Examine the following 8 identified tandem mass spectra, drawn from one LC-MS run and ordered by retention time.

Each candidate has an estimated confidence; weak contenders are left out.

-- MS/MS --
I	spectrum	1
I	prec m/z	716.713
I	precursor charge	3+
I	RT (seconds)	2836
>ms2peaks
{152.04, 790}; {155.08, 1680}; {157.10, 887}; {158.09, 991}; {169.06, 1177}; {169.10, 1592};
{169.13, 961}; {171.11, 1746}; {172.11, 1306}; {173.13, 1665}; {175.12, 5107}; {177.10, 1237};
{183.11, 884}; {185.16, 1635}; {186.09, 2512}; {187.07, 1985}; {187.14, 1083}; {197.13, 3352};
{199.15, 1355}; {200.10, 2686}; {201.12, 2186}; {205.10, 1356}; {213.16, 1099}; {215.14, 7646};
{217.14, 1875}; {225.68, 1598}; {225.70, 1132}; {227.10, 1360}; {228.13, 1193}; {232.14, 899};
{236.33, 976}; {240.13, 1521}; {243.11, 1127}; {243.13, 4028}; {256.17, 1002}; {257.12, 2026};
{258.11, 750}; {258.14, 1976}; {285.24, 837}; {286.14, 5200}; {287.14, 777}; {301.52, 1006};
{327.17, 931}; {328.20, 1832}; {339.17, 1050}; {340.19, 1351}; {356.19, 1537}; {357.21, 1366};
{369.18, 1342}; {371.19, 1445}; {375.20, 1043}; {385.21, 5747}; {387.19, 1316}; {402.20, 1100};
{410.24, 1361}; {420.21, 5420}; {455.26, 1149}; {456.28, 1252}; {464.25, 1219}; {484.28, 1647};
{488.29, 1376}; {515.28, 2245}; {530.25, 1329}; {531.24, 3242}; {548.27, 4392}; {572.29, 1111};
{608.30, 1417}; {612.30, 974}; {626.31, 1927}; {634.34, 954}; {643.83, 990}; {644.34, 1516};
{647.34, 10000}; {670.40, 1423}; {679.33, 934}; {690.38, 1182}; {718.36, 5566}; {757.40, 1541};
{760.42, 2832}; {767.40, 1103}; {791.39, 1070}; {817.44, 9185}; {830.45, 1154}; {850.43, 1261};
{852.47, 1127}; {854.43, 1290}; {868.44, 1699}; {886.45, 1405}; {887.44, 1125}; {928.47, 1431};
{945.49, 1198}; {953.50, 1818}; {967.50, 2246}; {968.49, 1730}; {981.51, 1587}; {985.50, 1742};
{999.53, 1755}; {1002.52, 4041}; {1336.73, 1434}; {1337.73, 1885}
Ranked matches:
1. EILEKGDTLFGQGIVQGSEK (near certain, 99%)
Mods: none
Cleavages seen: 8 of 19
Order not shown by the fragments: E1-I2, L3-T8, L9-F10, G11-Q12, G17-K20
Assignments: y6 at 647.34 | y8 at 817.44 | a2 at 215.14 | y4 at 420.21 | y5 at 548.27 | y10 at 1002.52 | b2 at 243.13 | y5-NH3 at 531.24 | y7 at 760.42 | y2-H2O at 258.14 | y18 2+ at 953.50 | y10-NH3 at 985.50 | b8-H2O at 868.44 | int. GQGI at 356.19 | y9-NH3 at 928.47 | b8 at 886.45 | y5-H2O at 530.25 | y9-H2O 2+ at 464.25 | int. GQG at 243.11

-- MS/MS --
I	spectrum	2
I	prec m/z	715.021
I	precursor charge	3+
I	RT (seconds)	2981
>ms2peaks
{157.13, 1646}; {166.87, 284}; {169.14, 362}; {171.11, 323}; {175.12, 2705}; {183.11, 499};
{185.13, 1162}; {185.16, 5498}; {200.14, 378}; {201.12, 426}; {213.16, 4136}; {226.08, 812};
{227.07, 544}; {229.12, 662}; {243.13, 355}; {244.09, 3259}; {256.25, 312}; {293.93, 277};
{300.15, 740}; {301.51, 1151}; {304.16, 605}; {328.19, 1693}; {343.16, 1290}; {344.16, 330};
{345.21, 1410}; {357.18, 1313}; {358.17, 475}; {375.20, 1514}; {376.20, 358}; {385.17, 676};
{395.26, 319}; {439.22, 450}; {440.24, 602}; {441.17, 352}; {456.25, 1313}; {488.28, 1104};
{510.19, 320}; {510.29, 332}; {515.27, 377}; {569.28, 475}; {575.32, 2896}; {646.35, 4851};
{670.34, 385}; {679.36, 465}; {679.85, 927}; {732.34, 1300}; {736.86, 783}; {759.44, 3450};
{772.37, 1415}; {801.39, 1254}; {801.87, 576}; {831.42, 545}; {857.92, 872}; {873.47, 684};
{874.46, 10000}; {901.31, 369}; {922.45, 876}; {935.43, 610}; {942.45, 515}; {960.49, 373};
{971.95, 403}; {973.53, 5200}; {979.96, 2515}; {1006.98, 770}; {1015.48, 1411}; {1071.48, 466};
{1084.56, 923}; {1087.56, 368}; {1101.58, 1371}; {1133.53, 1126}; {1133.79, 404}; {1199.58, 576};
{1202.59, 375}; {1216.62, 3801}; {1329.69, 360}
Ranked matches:
1. LADELEDRIEQVYEQHR (near certain, 99%)
Mods: none
Cleavages seen: 13 of 16
From protein: Phosphoglucosamine mutase (glmM, A0ABY6ID33)
Order not shown by the fragments: I9-Q11, Q15-H16
Assignments: y1 at 175.12 | y15 2+ at 979.96 | a2 at 157.13 | y16 2+ at 1015.48 | int. EQV at 357.18 | y5 at 732.34 | y12 2+ at 801.39 | b2 at 185.13 | y14 2+ at 922.45 | y13 2+ at 857.92 | y11 2+ at 736.86 | y16-NH3 2+ at 1006.98 | b3 at 300.15 | y3 at 440.24 | y6 at 831.42 | b8 at 942.45 | y4 at 569.28 | y8-NH3 at 1071.48 | y10 2+ at 679.36 | y10-H2O 2+ at 670.34
Probably co-isolated: VLDQVDLASIAER (2+), giving b2 at 213.16 | y2 at 304.16 | b3 at 328.19 | y3 at 375.20 | b4 at 456.25 | y4 at 488.28 | y5 at 575.32 | y6 at 646.35 | y7 at 759.44 | y8 at 874.46 | y9 at 973.53 | y11 at 1216.62 | y12 at 1329.69

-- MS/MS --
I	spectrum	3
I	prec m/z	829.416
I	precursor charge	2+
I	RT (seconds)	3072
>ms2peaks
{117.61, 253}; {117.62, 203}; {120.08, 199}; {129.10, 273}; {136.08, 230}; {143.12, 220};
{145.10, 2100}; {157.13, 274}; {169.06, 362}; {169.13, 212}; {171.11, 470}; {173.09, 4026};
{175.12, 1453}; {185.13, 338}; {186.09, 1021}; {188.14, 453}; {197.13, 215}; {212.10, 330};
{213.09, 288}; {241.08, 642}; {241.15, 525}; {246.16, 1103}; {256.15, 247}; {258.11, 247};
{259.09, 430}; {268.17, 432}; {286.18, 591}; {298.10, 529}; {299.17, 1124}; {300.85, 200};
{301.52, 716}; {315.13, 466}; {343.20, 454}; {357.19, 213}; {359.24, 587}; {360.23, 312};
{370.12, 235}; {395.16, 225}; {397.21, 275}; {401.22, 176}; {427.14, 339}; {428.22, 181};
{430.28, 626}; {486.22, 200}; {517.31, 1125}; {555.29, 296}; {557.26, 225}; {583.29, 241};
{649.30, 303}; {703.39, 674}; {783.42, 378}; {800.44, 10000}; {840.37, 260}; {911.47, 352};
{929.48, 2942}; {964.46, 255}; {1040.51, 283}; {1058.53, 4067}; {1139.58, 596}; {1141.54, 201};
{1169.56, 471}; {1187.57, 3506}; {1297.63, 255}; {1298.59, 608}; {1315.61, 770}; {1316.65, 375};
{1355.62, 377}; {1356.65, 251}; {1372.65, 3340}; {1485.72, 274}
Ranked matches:
1. TALGQEEEPWSALAR (near certain, 99%)
Mods: none
Cleavages seen: 13 of 14
From protein: TetR/AcrR family transcriptional regulator (OGH68_17250, A0ABY6IHS4)
Order not shown by the fragments: T1-A2
Assignments: y7 at 800.44 | y9 at 1058.53 | b2 at 173.09 | y10 at 1187.57 | y12 at 1372.65 | y8 at 929.48 | a2 at 145.10 | y1 at 175.12 | y5 at 517.31 | int. LGQ at 299.17 | y2 at 246.16 | int. GQ at 186.09 | y6 at 703.39 | int. EE-H2O at 241.08 | y4 at 430.28 | y11-NH3 at 1298.59 | b3 at 286.18 | y3 at 359.24 | y10-H2O at 1169.56 | int. LG at 171.11 | int. GQE at 315.13 | b4 at 343.20 | b3-H2O at 268.17 | int. EE at 259.09 | y7-NH3 at 783.42 | y12-NH3 at 1355.62 | y8-H2O at 911.47 | int. AL at 185.13 | y9-H2O at 1040.51 | int. AL-CO at 157.13 | y13 at 1485.72 | b8-H2O at 840.37 | int. QE at 258.11 | int. LG-CO at 143.12

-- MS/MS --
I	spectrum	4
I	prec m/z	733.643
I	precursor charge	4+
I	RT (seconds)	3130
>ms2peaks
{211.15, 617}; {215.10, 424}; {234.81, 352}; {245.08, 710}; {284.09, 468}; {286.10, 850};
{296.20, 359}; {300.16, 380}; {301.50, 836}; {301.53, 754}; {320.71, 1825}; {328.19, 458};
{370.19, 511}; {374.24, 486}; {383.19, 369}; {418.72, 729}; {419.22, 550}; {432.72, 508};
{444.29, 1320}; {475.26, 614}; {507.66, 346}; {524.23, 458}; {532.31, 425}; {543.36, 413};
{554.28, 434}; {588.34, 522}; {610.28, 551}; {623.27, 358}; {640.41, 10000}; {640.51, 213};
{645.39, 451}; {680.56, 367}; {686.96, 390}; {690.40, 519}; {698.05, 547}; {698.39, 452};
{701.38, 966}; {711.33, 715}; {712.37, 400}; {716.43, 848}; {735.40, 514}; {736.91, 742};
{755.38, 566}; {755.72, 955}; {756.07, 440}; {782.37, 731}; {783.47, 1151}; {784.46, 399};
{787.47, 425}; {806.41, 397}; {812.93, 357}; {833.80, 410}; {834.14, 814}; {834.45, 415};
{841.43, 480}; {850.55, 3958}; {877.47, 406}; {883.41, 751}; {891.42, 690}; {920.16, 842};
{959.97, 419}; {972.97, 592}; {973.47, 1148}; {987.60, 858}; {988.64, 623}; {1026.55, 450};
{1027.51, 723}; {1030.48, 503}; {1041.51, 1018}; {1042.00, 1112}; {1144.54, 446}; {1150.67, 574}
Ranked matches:
1. SSEELIRAEETTLAHNYHPLPVVVAR (very likely, 90%)
Mods: none
Cleavages seen: 10 of 25
From protein: ornithine aminotransferase (rocD, A0ABY6IER2)
Order not shown by the fragments: S1-E4, L5-E10, T11-L13, H15-N16, P19-L20, V23-R26
Assignments: y6 at 640.41 | y8 at 850.55 | y6 2+ at 320.71 | y4 at 444.29 | b17 2+ iso1 at 973.47 | b18 2+ at 1041.51 | y12 2+ at 701.38 | y9 at 987.60 | b3-H2O at 286.10 | y22 3+ iso1 at 834.14 | y13 2+ at 736.91 | b16 2+ at 891.42 | int. PL at 211.15 | b17 2+ at 972.97 | y10 at 1150.67 | b10 at 1144.54 | y5 at 543.36 | y22 3+ at 833.80

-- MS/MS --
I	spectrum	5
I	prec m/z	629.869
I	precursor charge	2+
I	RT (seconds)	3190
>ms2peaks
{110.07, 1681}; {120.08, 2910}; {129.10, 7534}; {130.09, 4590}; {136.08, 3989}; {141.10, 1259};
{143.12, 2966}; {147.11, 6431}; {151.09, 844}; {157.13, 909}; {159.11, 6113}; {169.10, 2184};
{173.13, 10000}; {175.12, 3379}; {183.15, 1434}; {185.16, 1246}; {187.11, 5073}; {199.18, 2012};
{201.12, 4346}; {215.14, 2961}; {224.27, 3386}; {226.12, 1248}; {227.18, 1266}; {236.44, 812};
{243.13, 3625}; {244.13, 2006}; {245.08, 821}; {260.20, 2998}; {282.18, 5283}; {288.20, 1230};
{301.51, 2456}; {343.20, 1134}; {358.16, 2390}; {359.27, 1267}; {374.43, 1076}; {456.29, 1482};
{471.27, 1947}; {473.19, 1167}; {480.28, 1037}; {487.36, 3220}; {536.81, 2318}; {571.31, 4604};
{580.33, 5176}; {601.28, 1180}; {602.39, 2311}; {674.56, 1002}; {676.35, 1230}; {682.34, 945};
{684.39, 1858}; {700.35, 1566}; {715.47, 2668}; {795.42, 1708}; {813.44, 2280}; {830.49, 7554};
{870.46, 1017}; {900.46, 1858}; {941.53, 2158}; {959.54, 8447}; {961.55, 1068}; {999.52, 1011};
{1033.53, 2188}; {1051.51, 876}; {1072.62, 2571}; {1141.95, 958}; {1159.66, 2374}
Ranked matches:
1. VSLEDLDKVLK (near certain, 99%)
Mods: none
Cleavages seen: 10 of 10
From protein: Translation initiation factor IF-2 (infB, A0ABY6IDD9)
Order not shown by the fragments: none
Assignments: int. SL-CO at 173.13 | y8 at 959.54 | y7 at 830.49 | y1-H2O at 129.10 | y1 at 147.11 | a2 at 159.11 | b3-H2O at 282.18 | y10 2+ at 580.33 | b2 at 187.11 | y1-NH3 at 130.09 | int. SL at 201.12 | int. LE at 243.13 | y4 at 487.36 | y2 at 260.20 | int. LE-CO at 215.14 | y6 at 715.47 | y9 at 1072.62 | int. LED at 358.16 | y10 at 1159.66 | y9 2+ at 536.81 | y5 at 602.39 | b2-H2O at 169.10 | y8-H2O at 941.53 | int. DK at 244.13 | y8-H2O 2+ at 471.27 | b8 at 900.46 | y3 at 359.27 | int. EDLD at 473.19 | int. DKV at 343.20 | y8 2+ at 480.28 | b9 at 999.52

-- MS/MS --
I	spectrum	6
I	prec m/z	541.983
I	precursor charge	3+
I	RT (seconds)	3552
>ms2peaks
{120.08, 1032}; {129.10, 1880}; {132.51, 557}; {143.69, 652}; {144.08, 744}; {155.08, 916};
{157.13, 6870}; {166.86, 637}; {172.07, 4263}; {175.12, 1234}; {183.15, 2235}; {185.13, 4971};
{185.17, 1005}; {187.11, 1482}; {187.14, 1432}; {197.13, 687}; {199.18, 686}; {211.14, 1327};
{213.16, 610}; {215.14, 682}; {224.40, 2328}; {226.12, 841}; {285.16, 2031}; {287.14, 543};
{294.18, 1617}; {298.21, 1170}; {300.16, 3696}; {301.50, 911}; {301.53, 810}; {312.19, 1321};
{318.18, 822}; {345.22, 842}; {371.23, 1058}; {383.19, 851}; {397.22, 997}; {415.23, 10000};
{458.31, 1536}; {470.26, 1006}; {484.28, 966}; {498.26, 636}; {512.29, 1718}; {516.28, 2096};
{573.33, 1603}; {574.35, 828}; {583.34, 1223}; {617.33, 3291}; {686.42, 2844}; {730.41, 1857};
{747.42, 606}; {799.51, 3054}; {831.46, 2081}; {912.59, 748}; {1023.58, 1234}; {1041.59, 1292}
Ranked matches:
1. ALLADVPLTLTTPGGGK (near certain, 99%)
Mods: none
Cleavages seen: 10 of 16
Order not shown by the fragments: A1-L2, A4-D5, P7-L8, G14-K17
Assignments: y5 at 415.23 | a2 at 157.13 | b2 at 185.13 | int. GGG at 172.07 | int. LAD at 300.16 | y7 at 617.33 | int. PL-CO at 183.15 | y6 at 516.28 | y9 at 831.46 | y1-H2O at 129.10 | y8 at 730.41 | y11-H2O 2+ at 512.29 | int. PLT-H2O at 294.18 | y2-NH3 at 187.11 | int. LT-CO at 187.14 | int. PL at 211.14 | int. PLT at 312.19 | y11 at 1041.59 | y11-H2O at 1023.58 | b6 at 583.34 | b3 at 298.21 | b5 at 484.28 | int. PG at 155.08 | int. ADVP at 383.19 | y4 at 318.18 | int. VP at 197.13 | int. LT at 215.14 | y6-H2O at 498.26

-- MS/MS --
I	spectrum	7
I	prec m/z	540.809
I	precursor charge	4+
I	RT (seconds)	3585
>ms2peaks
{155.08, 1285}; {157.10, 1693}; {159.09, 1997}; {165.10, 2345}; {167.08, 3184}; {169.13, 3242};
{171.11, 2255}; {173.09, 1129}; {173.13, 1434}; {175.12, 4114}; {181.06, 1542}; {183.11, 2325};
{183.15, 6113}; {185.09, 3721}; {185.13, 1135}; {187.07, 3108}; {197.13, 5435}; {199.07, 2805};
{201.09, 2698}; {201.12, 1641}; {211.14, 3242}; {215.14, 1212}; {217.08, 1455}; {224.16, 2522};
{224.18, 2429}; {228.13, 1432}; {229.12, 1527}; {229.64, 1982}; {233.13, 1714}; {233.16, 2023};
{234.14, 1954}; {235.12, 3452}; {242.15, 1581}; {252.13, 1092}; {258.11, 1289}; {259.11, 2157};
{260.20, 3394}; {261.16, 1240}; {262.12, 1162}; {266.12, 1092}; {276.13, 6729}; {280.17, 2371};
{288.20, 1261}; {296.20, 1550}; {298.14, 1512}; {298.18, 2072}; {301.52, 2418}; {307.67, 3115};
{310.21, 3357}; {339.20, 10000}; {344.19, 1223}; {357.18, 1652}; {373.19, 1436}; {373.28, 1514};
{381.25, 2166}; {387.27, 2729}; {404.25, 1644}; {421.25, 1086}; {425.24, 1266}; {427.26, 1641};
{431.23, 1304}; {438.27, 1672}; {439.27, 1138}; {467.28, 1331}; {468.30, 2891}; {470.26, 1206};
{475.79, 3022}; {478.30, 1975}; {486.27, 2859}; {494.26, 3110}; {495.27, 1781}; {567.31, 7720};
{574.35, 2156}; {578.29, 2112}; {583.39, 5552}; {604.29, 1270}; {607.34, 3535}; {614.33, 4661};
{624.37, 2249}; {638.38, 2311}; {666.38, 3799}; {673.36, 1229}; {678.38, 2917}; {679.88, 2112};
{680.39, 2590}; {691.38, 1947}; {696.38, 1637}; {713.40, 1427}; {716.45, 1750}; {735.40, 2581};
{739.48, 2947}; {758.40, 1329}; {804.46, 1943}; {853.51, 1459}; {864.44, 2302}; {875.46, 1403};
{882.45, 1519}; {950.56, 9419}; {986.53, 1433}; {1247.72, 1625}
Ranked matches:
1. FQPIQVAEPSLPHTIEILK (near certain, 99%)
Mods: none
Cleavages seen: 11 of 18
From protein: ATP-dependent Clp protease ATP-binding subunit (OGH68_20580, A0ABY6ICN5)
Order not shown by the fragments: F1-Q2, A7-E8, P9-L11, T14-E16, L18-K19
Assignments: int. QPI at 339.20 | y8 at 950.56 | b2 at 276.13 | b5 at 614.33 | y2 at 260.20 | y8 2+ at 475.79 | b4 at 486.27 | y12-NH3 2+ at 680.39 | int. PSL-H2O at 280.17 | y11 2+ at 624.37 | b2-NH3 at 259.11 | int. PHTIE at 578.29 | y12-H2O 2+ at 679.88 | int. PSL at 298.18 | int. PHTIEI at 691.38 | y6 at 716.45 | int. PIQV at 438.27 | y7 2+ at 427.26 | y11 at 1247.72 | y3 at 373.28 | int. AEP at 298.14 | y7 at 853.51 | b3 at 373.19 | b6 at 713.40 | y8-NH3 2+ at 467.28

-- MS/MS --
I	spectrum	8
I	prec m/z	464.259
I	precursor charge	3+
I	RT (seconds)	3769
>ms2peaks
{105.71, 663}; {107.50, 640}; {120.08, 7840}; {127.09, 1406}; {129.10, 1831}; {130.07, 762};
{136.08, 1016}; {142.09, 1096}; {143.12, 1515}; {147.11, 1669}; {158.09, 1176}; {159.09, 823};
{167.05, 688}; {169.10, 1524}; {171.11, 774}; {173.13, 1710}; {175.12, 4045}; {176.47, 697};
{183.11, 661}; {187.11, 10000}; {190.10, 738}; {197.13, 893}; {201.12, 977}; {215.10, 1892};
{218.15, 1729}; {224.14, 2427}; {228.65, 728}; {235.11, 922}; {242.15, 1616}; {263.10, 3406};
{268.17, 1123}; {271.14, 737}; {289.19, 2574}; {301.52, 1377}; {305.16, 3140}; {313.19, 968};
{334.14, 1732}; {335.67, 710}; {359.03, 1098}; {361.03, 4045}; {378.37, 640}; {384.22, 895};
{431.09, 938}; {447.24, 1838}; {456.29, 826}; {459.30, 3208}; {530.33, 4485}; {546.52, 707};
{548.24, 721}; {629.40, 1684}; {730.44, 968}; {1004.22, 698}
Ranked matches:
1. DVFDALTVAGIAAK (near certain, 99%)
Mods: none
Cleavages seen: 9 of 13
Order not shown by the fragments: D1-V2, F3-A5, G10-I11
Assignments: a2 at 187.11 | immonium F at 120.08 | y6 at 530.33 | int. FD at 263.10 | y5 at 459.30 | y3 at 289.19 | b2 at 215.10 | y1-H2O at 129.10 | int. FDA at 334.14 | y2 at 218.15 | y7 at 629.40 | y1 at 147.11 | int. AGI at 242.15 | int. VA-CO at 143.12 | y2-NH3 at 201.12 | int. AGIA at 313.19 | y8 at 730.44 | int. FD-CO at 235.11 | int. VA at 171.11 | b5 at 548.24

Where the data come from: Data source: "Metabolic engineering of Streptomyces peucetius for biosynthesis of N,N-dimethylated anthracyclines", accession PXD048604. The sample comes from Streptomyces peucetius subsp. caesius. Protein cleavage by trypsin. Acquisition: HCD on Q Exactive HF.